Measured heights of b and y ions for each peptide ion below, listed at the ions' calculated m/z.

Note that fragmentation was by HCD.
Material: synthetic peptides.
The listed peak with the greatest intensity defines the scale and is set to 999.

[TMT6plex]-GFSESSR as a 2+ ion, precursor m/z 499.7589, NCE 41
175.119 999 y1
287.192 190 b1
349.183 280 y3
434.260 320 b2
521.292 300 b3
650.335 460 b4
712.326 110 y6
737.367 210 b5

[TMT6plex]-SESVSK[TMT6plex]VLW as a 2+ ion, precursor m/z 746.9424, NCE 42
205.097 270 y1
317.202 250 b1
446.245 549 b2
524.324 70 y7²⁺
533.277 789 b3
538.821 999 b6²⁺
588.355 529 b7²⁺
632.345 619 b4
644.897 240 b8²⁺
719.377 539 b5
774.508 120 y4
861.540 230 y5
960.608 60 y6
1047.640 50 y7
1176.683 50 y8

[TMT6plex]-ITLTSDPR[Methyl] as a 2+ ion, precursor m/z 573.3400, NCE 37
189.135 150 y1
286.187 999 y2
343.254 110 b1
444.302 80 b2
557.386 40 b3
658.434 30 b4
745.466 20 b5
803.426 30 y7
860.493 320 b6

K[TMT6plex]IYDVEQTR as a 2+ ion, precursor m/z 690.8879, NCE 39
175.119 350 y1
276.167 70 y2
375.223 100 b4²⁺
404.225 270 y3
424.758 30 b5²⁺
471.349 290 b2
489.279 20 b6²⁺
533.268 40 y4
603.832 10 b8²⁺
632.336 909 y5
634.413 100 b3
747.363 50 y6
749.440 999 b4
848.508 150 b5
910.427 100 y7
977.551 210 b6
1023.511 20 y8
1105.609 60 b7
1206.657 80 b8

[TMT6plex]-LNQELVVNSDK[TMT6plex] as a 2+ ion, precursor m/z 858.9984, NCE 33
343.254 240 b1
376.276 999 y1
457.297 210 b2
491.303 80 y2
578.335 220 y3
585.356 120 b3
692.378 290 y4
714.398 290 b4
791.446 300 y5
827.482 440 b5
890.514 190 y6
926.551 320 b6
1003.599 190 y7
1025.619 230 b7
1132.641 100 y8
1139.662 120 b8
1260.700 100 y9
1341.721 250 b10
1374.743 100 y10

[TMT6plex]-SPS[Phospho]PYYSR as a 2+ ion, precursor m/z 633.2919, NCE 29
175.119 170 y1
262.151 110 y2
317.202 430 b1
414.255 20 b2
425.214 80 y3
581.253 100 b3
685.330 999 y5
841.369 40 b5
949.382 50 y7

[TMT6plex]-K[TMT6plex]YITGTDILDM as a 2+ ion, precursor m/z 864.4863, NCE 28
150.058 20 y1
265.085 50 y2
378.169 20 y3
511.326 30 b5²⁺
561.850 60 b6²⁺
587.428 40 b1
619.363 999 b7²⁺
675.905 739 b8²⁺
732.447 579 b9²⁺
750.491 20 b2
789.961 939 b10²⁺
863.576 50 b3
964.623 30 b4
1122.692 20 b6
1237.719 50 b7
1350.803 30 b8
1463.887 10 b9

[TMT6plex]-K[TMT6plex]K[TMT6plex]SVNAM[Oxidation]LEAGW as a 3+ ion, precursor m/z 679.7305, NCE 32
205.097 817 y1
262.119 999 y2
333.156 182 y3
462.198 30 y4
472.847 30 b2²⁺
516.363 30 b3²⁺
565.897 91 b4²⁺
622.918 151 b5²⁺
731.955 454 b7²⁺
788.497 197 b8²⁺
853.018 590 b9²⁺
888.536 318 b10²⁺
917.047 287 b11²⁺

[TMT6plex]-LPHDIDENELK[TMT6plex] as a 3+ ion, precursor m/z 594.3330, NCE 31
289.187 200 b3²⁺
343.254 120 b1
346.700 999 b4²⁺
376.276 490 y1
403.242 200 b5²⁺
440.307 70 b2
460.756 589 b6²⁺
489.360 400 y2
525.277 280 b7²⁺
577.366 100 b3
582.298 230 b8²⁺
618.402 180 y3
646.820 230 b9²⁺
692.393 100 b4
703.362 20 b10²⁺
719.872 10 y10²⁺
732.445 180 y4
805.477 30 b5
861.488 100 y5
920.504 30 b6
976.515 140 y6
1049.547 10 b7
1089.599 30 y7

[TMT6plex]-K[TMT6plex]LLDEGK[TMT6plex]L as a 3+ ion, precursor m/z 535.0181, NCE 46
132.102 30 y1
294.218 969 b1²⁺
350.760 539 b2²⁺
407.302 180 b3²⁺
464.815 999 b4²⁺
489.360 140 y2
529.337 180 b5²⁺
546.381 669 y3
557.847 80 b6²⁺
587.428 470 b1
675.424 529 y4
700.512 170 b2
790.451 380 y5
813.596 90 b3
903.535 340 y6
928.623 320 b4
1016.619 160 y7
1057.666 60 b5
1114.687 40 b6

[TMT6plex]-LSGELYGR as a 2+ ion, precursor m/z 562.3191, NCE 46
175.119 460 y1
232.140 120 y2
343.254 200 b1
395.204 110 y3
430.286 120 b2
487.308 250 b3
508.288 210 y4
616.350 999 b4
637.330 20 y5
694.352 60 y6
729.434 150 b5
781.384 150 y7
892.498 10 b6

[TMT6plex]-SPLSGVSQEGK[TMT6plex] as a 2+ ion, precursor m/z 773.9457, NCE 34
317.202 999 b1
376.276 110 y1
433.297 400 y2
527.339 200 b3
562.340 190 y3
614.371 180 b4
615.848 350 y10²⁺
671.393 160 b5
690.398 140 y4
770.461 220 b6
777.430 480 y5
857.493 90 b7
876.499 80 y6
933.520 230 y7
985.552 80 b8
1020.552 270 y8
1114.594 150 b9
1133.636 50 y9
1171.616 50 b10
1230.689 649 y10

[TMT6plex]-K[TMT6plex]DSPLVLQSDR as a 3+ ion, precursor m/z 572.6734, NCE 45
175.119 799 y1
290.146 50 y2
294.218 80 b1²⁺
351.731 999 b2²⁺
377.178 100 y3
395.247 310 b3²⁺
443.774 150 b4²⁺
500.316 629 b5²⁺
505.237 100 y4
549.850 220 b6²⁺
587.428 30 b1
606.392 60 b7²⁺
618.321 210 y5
702.455 110 b2
717.389 170 y6
771.451 30 b10²⁺
789.487 40 b3
830.473 80 y7
886.540 10 b4
927.526 180 y8
999.624 70 b5
1014.558 320 y9
1098.692 30 b6
1129.585 70 y10

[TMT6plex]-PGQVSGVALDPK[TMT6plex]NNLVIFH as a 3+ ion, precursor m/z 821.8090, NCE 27
156.077 999 y1
303.145 666 y2
416.229 266 y3
611.371 67 b4
655.893 533 y9²⁺
755.425 67 b6
854.493 67 b7
925.530 67 b8
976.562 67 y16²⁺
1024.599 133 b16²⁺
1081.141 67 b17²⁺
1153.641 333 b10